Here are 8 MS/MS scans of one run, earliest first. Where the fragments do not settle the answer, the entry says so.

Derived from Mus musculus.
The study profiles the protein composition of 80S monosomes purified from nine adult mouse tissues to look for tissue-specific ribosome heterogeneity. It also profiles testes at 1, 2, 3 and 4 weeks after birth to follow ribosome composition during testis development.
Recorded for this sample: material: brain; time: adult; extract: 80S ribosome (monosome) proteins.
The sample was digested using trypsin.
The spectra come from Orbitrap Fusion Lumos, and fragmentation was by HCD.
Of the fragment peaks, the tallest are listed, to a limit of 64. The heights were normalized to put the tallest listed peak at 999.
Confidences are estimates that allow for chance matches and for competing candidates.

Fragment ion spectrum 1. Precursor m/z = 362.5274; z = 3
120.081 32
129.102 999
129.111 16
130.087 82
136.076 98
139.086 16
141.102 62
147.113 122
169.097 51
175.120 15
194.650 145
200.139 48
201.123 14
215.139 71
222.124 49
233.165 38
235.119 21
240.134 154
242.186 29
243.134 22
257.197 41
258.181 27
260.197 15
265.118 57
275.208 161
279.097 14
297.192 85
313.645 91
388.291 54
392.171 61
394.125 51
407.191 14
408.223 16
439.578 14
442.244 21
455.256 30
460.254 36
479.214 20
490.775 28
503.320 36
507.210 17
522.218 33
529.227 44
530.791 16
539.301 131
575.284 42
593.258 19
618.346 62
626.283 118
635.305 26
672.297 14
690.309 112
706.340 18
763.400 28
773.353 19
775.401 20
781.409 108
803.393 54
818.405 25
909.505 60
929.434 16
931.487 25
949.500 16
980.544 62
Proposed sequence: AKLFPHC(cam)GR (good)
Backbone bonds with an ion: 6 of 8 | Precursor neutral mass: 1084.560 Da | Stretches of unproven order: A1-K2, C7-G8
Peak annotations:
y1 175.120
y3 392.171
y4 529.227
y4²⁺ 265.118
y5 626.283
y5²⁺ 313.645
y6 773.353
b2 200.139
imm F 120.081

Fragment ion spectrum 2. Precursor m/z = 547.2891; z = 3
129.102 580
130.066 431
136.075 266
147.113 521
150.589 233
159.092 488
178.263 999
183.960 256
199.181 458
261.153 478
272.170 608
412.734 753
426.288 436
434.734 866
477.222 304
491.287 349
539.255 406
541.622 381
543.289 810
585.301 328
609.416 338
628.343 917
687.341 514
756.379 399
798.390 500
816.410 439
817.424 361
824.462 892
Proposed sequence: SGRLEWSPVHKSEK (good)
Backbone bonds with an ion: 5 of 13 | Precursor neutral mass: 1638.845 Da | Stretches of unproven order: S1-E5, W6-S7, P8-V9, K11-E13
Peak annotations:
y1 147.113
y4 491.287
y5 628.343
y7 824.462
y7²⁺ 412.734
b5 543.289
b7 816.410
y1-H2O 129.102
y2-NH3²⁺ 130.066
b7-H2O 798.390
precursor-NH3³⁺ 541.622
imm W 159.092

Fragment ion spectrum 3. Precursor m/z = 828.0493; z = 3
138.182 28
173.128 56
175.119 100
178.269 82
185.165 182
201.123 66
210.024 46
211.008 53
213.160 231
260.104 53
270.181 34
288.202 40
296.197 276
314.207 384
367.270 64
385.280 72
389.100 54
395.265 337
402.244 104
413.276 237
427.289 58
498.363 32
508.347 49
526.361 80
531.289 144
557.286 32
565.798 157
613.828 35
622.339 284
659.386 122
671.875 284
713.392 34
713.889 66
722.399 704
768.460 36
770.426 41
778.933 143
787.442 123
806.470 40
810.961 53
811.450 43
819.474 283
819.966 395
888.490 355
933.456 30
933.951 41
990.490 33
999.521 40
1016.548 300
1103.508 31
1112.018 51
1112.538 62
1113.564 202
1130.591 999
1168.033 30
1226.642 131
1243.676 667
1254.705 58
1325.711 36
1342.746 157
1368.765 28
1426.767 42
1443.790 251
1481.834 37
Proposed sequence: MQEDIEMTKTQSIYDDKNHR (tentative)
Precursor neutral mass: 2481.126 Da
Peak annotations:
y1 175.119
y15²⁺ 933.456
y18²⁺ 1112.018
b2 260.104
y18-NH3²⁺ 1103.508
y15²⁺ iso1 933.951

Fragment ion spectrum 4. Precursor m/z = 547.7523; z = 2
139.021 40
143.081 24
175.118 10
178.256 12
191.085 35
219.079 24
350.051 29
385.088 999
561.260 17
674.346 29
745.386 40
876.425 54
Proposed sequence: SMMALQEER (firm)
Backbone bonds with an ion: 5 of 8 | Precursor neutral mass: 1093.490 Da | Stretches of unproven order: S1-M2, Q6-E8
Peak annotations:
y1 175.118
y4 561.260
y5 674.346
y6 745.386
y7 876.425
b2 219.079
a2 191.085

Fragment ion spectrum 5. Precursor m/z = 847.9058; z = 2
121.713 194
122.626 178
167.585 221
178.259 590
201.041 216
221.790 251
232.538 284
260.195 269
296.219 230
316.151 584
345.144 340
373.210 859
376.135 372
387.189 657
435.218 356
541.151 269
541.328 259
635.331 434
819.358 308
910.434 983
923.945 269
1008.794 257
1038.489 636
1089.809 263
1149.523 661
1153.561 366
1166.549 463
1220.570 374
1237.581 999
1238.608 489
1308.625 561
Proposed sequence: SDIAAAQQSGMSLSNSK (firm)
Backbone bonds with an ion: 8 of 16 | Precursor neutral mass: 1693.797 Da | Stretches of unproven order: S1-I3, S9-M11, S12-L13, S14-K17
Peak annotations:
y4 435.218
y6 635.331
y9 910.434
y10 1038.489
y11 1166.549
y12 1237.581
y13 1308.625
b3 316.151
b4 387.189
y11-NH3 1149.523
y12-NH3 1220.570

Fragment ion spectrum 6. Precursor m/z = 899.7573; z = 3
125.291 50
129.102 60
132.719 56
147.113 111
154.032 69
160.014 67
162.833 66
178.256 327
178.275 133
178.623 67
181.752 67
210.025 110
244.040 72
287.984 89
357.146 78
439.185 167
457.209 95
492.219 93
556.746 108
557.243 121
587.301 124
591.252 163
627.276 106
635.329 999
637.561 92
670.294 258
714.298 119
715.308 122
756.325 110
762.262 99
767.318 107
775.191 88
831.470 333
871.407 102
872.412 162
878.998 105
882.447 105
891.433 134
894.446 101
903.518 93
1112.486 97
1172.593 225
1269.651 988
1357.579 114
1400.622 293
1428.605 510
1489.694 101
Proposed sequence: AGDGRPC(cam)PTAESASAPPEDPNVNFLK (good)
Backbone bonds with an ion: 9 of 25 | Precursor neutral mass: 2696.250 Da | Stretches of unproven order: A1-R5, P6-C7, P8-A10, S12-S14, P17-D19, P20-L25
Peak annotations:
y1 147.113
y7 831.470
y10 1172.593
y11 1269.651
y11²⁺ 635.329
b5 457.209
b7 714.298
b10²⁺ 492.219
b11 1112.486
b11²⁺ 556.746
b14 1357.579
b15 1428.605
y1-H2O 129.102
b12-H2O²⁺ 591.252
b13-NH3²⁺ 627.276
b14-H2O²⁺ 670.294
a15 1400.622
int. PPED 439.185
b11²⁺ iso1 557.243

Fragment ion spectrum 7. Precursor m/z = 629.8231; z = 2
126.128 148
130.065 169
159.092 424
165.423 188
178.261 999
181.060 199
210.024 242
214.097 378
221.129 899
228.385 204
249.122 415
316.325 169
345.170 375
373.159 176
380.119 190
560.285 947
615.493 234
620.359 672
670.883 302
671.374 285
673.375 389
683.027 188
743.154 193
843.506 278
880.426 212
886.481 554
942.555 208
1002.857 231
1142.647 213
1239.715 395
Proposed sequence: WWNVLPANMK (good)
Backbone bonds with an ion: 3 of 9 | Precursor neutral mass: 1257.632 Da | Stretches of unproven order: N3-V4, P6-K10
Peak annotations:
y5 560.285
y6 673.375
y8 886.481
b2 373.159
a2 345.170
imm W 159.092

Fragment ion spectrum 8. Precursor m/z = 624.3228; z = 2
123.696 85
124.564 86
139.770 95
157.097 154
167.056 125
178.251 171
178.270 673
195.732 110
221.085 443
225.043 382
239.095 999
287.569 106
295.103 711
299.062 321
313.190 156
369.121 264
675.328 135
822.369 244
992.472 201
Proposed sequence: VGGVLC(cam)TEEKR (good)
Backbone bonds with an ion: 3 of 10 | Precursor neutral mass: 1246.631 Da | Stretches of unproven order: V1-G2, G3-V4, C6-R11
Peak annotations:
y6 822.369
b2 157.097
b4 313.190